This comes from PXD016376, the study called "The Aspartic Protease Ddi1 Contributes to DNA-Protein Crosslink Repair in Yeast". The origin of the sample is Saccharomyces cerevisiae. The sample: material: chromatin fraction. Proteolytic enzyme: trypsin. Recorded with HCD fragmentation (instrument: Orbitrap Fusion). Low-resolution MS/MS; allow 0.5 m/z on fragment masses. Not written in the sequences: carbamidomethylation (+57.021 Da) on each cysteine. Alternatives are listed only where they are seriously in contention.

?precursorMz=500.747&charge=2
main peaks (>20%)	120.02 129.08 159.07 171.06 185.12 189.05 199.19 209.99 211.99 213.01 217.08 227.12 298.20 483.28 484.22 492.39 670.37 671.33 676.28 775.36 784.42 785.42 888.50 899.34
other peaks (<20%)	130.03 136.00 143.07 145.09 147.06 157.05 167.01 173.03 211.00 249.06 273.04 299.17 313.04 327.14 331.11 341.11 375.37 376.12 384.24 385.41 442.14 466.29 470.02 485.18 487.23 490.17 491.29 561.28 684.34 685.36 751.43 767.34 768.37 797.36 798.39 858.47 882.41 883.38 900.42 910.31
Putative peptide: TDNWWLR[+10.0083]
Match confidence: 99%
Runners-up: none close
Mods: a heavy SILAC label on R7
Elemental formula: C40[13C]6H63N9[15N]4O12
Explained intensity: 46%
Cleavages seen: 6 of 6
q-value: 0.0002
From protein: Bifunctional purine biosynthesis protein ADE16 (ADE16, P54113)
Species: Saccharomyces cerevisiae
Matched peaks:
159.07  immonium W
185.12  y1
189.05  a2
217.08  b2
298.20  y2
313.04  b3-18
331.11  b3
466.29  y3-18
484.22  y3
485.18  y3 M+1
670.37  y4
671.33  y4 M+1
767.34  y5-17
768.37  y5-17 M+1
784.42  y5
785.42  y5 M+1
882.41  y6-17
883.38  y6-17 M+1
899.34  y6
900.42  y6 M+1